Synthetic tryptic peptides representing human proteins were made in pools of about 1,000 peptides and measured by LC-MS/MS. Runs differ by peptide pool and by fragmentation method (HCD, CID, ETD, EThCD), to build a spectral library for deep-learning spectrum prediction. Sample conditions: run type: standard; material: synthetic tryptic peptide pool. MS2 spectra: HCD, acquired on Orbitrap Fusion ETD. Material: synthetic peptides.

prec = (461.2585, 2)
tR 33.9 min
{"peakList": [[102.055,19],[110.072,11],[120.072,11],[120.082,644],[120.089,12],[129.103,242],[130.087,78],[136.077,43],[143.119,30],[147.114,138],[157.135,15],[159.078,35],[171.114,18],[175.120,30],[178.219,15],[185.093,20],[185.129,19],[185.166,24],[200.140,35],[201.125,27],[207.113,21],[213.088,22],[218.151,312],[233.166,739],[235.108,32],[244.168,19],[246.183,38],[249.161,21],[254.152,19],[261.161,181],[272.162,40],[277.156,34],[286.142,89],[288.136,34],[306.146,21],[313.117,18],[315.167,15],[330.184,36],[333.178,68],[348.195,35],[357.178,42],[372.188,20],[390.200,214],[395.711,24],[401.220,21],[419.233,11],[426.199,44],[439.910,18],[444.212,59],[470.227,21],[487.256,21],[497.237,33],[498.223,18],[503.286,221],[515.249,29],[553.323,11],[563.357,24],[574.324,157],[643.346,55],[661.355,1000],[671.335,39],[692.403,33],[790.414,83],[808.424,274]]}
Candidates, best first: {"LFSALGDAK": "99%"}
PTMs: none | Formula: C42H68N10O13 | Monoisotopic mass: 920.4967 Da | Intensity explained: 88% | Peptide ends: one end was not made by the enzyme
Matched peaks: {"120.08": "immonium F", "129.10": "y1-H2O", "130.09": "y1-NH3", "143.12": "internal LG-CO", "147.11": "y1", "157.14": "internal AL-CO", "159.08": "internal SA", "171.11": "internal LG", "185.13": "internal AL", "200.14": "y2-H2O", "201.13": "y2-NH3", "207.11": "internal FS-CO", "218.15": "y2", "233.17": "a2", "235.11": "internal FS", "254.15": "internal SAL-H2O", "261.16": "b2", "272.16": "internal SAL", "286.14": "internal LGD", "288.14": "internal FSA-H2O", "306.15": "internal FSA", "315.17": "y3-H2O", "330.18": "b3-H2O", "333.18": "y3", "348.20": "b3", "357.18": "internal ALGD", "372.19": "y4-H2O", "390.20": "y4", "395.71": "y8-H2O++", "401.22": "b4-H2O", "419.23": "b4", "503.29": "y5", "574.32": "y6", "643.35": "y7-H2O", "661.36": "y7", "790.41": "y8-H2O", "808.42": "y8"}